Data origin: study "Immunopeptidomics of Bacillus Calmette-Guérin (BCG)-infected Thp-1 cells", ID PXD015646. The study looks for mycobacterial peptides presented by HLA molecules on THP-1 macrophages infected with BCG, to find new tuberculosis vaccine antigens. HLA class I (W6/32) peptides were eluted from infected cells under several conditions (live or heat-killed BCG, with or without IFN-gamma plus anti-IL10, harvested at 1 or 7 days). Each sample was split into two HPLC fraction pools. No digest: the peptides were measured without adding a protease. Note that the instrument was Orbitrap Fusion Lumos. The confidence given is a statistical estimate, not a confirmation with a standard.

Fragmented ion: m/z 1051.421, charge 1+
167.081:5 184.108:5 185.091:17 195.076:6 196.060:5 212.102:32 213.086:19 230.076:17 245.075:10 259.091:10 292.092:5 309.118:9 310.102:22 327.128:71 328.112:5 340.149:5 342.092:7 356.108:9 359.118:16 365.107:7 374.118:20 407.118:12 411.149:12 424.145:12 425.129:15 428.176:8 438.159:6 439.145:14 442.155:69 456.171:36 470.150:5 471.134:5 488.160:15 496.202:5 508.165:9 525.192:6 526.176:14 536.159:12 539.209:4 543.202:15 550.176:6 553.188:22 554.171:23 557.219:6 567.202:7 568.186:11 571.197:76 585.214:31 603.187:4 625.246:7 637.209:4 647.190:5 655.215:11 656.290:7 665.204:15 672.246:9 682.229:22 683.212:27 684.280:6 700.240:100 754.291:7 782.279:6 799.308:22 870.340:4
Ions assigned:
int. PN-CO	184.108
a_2	185.091
int. PN	212.102
b_2	213.086
int. ND	230.076
int. DE	245.075
int. EE	259.091
b_3	327.128
int. DEE-H2O	356.108
int. NDE	359.118
int. DEE	374.118
b_4-H2O	424.145
b_4-NH3	425.129
b_4	442.155
int. PNDE	456.171
int. NDEE	488.160
a_5	543.202
b_5-H2O	553.188
b_5-NH3	554.171
b_5	571.197
int. PNDEE	585.214
a_6	672.246
b_6-H2O	682.229
b_6-NH3	683.212
int. PNDEEV	684.280
b_6	700.240
b_7-NH3	782.279
b_7	799.308
b_8	870.340
Top candidate: DPNDEEVAY - confident
Molecular formula: C44H62N10O20; Monoisotopic mass: 1050.4142 Da; Source protein: Ribosome production factor 1 (RPF1, Q9H9Y2); Location: 117-125